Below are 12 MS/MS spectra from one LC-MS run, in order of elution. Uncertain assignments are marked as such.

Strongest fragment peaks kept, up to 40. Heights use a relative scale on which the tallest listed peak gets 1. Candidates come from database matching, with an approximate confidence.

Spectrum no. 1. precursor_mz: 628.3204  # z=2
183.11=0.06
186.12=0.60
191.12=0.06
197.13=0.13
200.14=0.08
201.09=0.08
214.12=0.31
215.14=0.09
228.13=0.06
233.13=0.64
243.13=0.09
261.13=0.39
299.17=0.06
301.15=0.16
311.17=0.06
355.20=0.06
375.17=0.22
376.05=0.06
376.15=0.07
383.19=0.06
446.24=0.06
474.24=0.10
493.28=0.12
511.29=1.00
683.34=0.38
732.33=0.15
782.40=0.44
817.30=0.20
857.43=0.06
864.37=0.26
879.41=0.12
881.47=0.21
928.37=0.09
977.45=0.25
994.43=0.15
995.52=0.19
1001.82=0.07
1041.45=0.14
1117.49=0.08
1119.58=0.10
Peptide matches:
  M[Oxidation]LNVVGDPID[Dehydrated]GK: more likely than not
Precursor neutral mass: 1254.626 Da
Ion assignments:
y3 301.15
y5 511.29
y7 683.34
y8 782.40
y9 881.47
y10 995.52
b2 261.13
b3 375.17
b4 474.24
y2-18 186.12
y5-18 493.28
y8-17(2+) 383.19
b2-64 197.13
b3-64 311.17
a2 233.13
a4 446.24
internal LN-28 200.14
internal NV 214.12
internal LN 228.13

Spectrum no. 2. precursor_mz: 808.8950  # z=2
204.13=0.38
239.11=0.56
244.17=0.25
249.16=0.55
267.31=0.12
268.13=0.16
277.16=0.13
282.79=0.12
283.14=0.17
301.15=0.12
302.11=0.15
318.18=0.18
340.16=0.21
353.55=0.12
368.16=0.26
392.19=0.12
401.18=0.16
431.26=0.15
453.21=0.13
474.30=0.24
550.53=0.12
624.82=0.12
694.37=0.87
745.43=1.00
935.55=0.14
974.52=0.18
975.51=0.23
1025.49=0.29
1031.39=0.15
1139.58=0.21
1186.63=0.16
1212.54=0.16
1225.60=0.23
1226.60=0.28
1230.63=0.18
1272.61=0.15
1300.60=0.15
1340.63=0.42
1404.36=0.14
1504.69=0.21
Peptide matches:
  IYDSIENDTIINGK with a sodium ion in place of a proton (+21.982 Da); the site is not settled: about even
Precursor neutral mass: 1615.775 Da
Ion assignments:
y2 204.13
y3 318.18
y4 431.26
y9 1025.49
y11 1225.60
y12 1340.63
b2 277.16
b3 392.19
y3-17 301.15
a2 249.16
y11 isotope 1226.60

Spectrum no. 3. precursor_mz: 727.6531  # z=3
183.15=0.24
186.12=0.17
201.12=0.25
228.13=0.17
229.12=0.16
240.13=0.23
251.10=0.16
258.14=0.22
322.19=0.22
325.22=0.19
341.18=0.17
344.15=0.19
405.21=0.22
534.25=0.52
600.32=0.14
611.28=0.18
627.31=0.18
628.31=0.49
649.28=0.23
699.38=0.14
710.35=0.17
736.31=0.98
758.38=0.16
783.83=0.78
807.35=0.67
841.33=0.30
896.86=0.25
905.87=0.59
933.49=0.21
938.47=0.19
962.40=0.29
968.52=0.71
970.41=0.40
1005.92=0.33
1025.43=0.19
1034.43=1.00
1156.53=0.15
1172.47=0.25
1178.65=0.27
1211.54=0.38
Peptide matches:
  LGSIEDGTTLSDYASDETER with a sodium ion in place of a proton (+21.982 Da) (unlocalised): highly likely
Precursor neutral mass: 2179.937 Da
Ion assignments:
y3 405.21
y4 534.25
y5 649.28
y6 736.31
y7 807.35
y8 970.41
y14(2+) 783.83
y16(2+) 905.87
y17(2+) 962.40
y18(2+) 1005.92
y19(2+) 1034.43
b3 258.14
b12 1211.54
y16-18(2+) 896.86
y19-18(2+) 1025.43
b3-18 240.13
internal SI 201.12

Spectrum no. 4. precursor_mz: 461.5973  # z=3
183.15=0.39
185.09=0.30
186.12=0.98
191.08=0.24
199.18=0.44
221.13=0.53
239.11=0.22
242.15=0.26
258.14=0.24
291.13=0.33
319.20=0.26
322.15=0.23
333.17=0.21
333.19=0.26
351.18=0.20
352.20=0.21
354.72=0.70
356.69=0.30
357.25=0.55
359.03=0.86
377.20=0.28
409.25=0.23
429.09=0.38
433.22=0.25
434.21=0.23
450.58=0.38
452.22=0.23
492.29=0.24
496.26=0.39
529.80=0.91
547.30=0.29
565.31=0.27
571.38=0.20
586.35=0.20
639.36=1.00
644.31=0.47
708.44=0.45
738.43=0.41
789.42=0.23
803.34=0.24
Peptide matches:
  NPLLRPW[Oxidation]LTEK: less likely
Precursor neutral mass: 1381.770 Da
Ion assignments:
y3 377.20
y6 789.42
y8(2+) 529.80
y9(2+) 586.35
y2-18 258.14

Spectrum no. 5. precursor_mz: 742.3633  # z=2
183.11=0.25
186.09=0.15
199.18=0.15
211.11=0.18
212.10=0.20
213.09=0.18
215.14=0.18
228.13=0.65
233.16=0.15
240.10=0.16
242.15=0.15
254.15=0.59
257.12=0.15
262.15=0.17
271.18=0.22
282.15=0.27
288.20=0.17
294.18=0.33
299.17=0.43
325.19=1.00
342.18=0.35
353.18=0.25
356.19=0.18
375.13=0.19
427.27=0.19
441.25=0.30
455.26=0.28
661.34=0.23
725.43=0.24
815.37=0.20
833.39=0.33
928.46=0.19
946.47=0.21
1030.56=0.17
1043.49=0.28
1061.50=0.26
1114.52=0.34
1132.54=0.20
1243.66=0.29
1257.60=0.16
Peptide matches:
  LNAAADLGN[Ammonia-loss]GYFFK: more likely than not
Precursor neutral mass: 1482.712 Da
Ion assignments:
y2 294.18
y5 661.34
y7 815.37
y8 928.46
y10 1114.52
b2 228.13
b3 299.17
b5 441.25
b11 1043.49
b2-17 211.11
b3-17 282.15
b4-17 353.18
a3 271.18
internal NAA 257.12
internal GN[Ammonia-loss]GY 375.13

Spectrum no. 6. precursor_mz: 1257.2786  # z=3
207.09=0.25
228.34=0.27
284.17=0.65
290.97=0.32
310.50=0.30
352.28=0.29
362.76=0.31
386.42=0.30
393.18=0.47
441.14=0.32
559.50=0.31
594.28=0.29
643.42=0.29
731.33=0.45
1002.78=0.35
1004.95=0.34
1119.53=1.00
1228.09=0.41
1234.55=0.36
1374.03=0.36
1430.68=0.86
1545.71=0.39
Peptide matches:
  IGATYQLVQNM[Oxidation]TLGATYFHVNPVDSSLTGSTSDHK at M+1: about even
  IGATYQLVQNM[Oxidation]TLGATYFHVN[Deamidated]PVDSSLTGSTSDHK: less likely
Either deamidation, or the instrument picked a heavier isotope.
Precursor neutral mass: 3768.814 Da (M+1 peak)
Ion assignments, assuming the first:
y2 284.17
y7 731.33
y11 1119.53
y12 1234.55
y14 1430.68
internal TYQ 393.18

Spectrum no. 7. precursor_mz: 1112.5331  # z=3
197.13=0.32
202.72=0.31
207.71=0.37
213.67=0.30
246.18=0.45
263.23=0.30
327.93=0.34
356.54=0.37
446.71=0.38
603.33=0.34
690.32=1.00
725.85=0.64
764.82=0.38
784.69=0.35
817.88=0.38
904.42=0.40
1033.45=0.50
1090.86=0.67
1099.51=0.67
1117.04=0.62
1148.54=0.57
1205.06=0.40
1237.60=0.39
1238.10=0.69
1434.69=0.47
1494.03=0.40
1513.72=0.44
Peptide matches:
  ASRPYDVDRDGFVM[Oxidation]GEGAGSLVIETYESAVK at M+1: about even
Precursor neutral mass: 3334.577 Da (M+1 peak)
Ion assignments:
y2 246.18
b6 690.32
b8 904.42
b22(2+) 1148.54
b23(2+) 1205.06
b20-18(2+) 1033.45
prec-64(3+) 1090.86

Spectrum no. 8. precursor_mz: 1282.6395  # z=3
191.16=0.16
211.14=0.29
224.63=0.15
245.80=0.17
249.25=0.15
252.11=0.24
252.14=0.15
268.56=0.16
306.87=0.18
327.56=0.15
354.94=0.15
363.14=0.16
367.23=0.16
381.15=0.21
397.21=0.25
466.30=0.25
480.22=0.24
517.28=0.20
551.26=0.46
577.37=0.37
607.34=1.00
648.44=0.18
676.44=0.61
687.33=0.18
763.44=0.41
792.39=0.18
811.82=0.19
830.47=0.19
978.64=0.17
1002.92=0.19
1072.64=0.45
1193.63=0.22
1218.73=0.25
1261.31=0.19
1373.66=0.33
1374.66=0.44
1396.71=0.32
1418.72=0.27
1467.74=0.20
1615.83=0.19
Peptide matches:
  HNEVAPHQFEIAPIFEQVNLASDHNLLVM[Oxidation]EVMR at M+2: about even
  HNEVAPHQFEIAPIFEQVNLASDHNLLVMEVM[Oxidation]R at M+2: less likely
Too few site-determining ions to place the modification firmly.
Precursor neutral mass: 3844.897 Da (M+2 peak)
Ion assignments, assuming the first:
b2 252.11
b3 381.15
b4 480.22
b5 551.26
b12 1373.66
b12(2+) 687.33
b3-18 363.14
b12 isotope 1374.66

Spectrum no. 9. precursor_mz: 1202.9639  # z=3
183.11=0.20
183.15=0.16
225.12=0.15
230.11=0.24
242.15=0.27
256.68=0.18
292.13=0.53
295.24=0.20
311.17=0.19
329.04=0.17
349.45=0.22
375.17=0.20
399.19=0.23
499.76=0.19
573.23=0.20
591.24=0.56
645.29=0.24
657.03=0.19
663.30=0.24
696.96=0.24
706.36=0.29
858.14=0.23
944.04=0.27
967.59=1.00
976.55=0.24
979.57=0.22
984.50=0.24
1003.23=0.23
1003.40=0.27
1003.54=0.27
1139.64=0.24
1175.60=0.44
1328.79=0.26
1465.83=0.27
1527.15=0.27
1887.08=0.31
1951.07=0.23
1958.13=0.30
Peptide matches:
  TDYQTVYASQTGAVVAPM[Oxidation]AGLHFTIPLLQQLQK at M+1: about even
Precursor neutral mass: 3605.870 Da (M+1 peak)
Ion assignments:
y8 967.59
y11 1328.79
y12 1465.83
y17 1951.07
y17-64 1887.08
y18-64 1958.13
b5-18 591.24
internal TGA 230.11
internal AGL 242.15

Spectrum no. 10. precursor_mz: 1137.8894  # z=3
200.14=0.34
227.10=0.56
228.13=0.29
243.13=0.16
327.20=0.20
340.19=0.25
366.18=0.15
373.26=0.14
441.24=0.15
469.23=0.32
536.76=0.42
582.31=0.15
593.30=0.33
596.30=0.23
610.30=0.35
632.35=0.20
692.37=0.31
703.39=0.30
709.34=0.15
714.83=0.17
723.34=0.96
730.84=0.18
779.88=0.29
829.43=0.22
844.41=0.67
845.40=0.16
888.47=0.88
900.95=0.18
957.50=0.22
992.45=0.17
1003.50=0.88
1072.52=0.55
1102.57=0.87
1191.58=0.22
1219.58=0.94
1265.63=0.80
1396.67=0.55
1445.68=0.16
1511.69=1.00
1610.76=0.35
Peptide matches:
  NIVHEVHQDFPEIELVDMYVDNAAMQVVR at M+1: almost certain
Elemental formula: C150H232N40O47S2 | Calculated mass: 3409.6435 Da | Matched intensity: 93% | Bonds covered: 21 of 28 | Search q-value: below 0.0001 | Precursor neutral mass: 3410.646 Da (M+1 peak)
Ion assignments:
y3 373.26
y5 632.35
y6 703.39
y8 888.47
y9 1003.50
y10 1102.57
y11 1265.63
y12 1396.67
y13 1511.69
y14 1610.76
b2 228.13
b3 327.20
b5 593.30
b6 692.37
b7 829.43
b8 957.50
b9 1072.52
b9(2+) 536.76
b10 1219.58
b10(2+) 610.30
b12 1445.68
b12(2+) 723.34
b13(2+) 779.88
b14(2+) 844.41
b15(2+) 900.95
b12-17(2+) 714.83
a2 200.14
a10 1191.58
internal PE 227.10
internal EI 243.13
internal PEI 340.19
internal VHE 366.18
internal PEIE 469.23
internal PEIEL 582.31

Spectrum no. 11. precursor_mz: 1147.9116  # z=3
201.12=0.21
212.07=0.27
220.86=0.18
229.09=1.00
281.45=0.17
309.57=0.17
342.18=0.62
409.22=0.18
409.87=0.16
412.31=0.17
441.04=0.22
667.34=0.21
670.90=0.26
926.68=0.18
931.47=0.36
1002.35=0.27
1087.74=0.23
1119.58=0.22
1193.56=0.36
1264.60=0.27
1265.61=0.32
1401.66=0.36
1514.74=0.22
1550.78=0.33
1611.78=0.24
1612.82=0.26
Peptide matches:
  NNIVDITNYILHSFGQPLHAFDYHQLAGSR at M+1: highly likely
Elemental formula: C156H230N44O45 | Calculated mass: 3439.7062 Da | Matched intensity: 51% | Bonds covered: 7 of 29 | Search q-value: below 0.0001 | Precursor neutral mass: 3440.713 Da (M+1 peak)
Ion assignments:
y8 931.47
y10 1193.56
y11 1264.60
y12 1401.66
y13 1514.74
b2 229.09
b3 342.18
b2-17 212.07
y11 isotope 1265.61

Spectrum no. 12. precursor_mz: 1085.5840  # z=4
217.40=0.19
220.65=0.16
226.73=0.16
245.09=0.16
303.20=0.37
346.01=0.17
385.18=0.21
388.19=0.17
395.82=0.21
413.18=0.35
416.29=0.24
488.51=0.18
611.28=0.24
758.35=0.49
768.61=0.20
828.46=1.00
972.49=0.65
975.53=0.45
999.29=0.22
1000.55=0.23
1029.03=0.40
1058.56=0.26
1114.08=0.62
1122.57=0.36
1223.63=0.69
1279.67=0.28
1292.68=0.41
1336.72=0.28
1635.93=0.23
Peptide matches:
  GYDKFFPTFLAKDGIGWLIGFALLVYLAVM[Oxidation]FPWEIGVK at M+1: highly likely
Elemental formula: C217H313N43O49S | Calculated mass: 4337.3043 Da | Matched intensity: 61% | Bonds covered: 12 of 37 | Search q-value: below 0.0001 | Precursor neutral mass: 4338.307 Da (M+1 peak)
Ion assignments:
y3 303.20
y4 416.29
y7 828.46
y8 975.53
y9 1122.57
y11 1292.68
b5 611.28
b6 758.35
b17(2+) 972.49
b18(2+) 1029.03
b20(2+) 1114.08
b23(2+) 1279.67
internal PWE 413.18

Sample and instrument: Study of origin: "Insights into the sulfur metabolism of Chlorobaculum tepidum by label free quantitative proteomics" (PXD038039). The origin of the sample is Chlorobaculum tepidum TLS. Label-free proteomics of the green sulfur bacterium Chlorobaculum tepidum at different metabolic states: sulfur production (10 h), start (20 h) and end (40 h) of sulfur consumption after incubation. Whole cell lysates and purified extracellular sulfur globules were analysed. The sample: material: whole cell lysate; time: 20 hours post incubation. The protease used was trypsin. Fragmentation | HCD.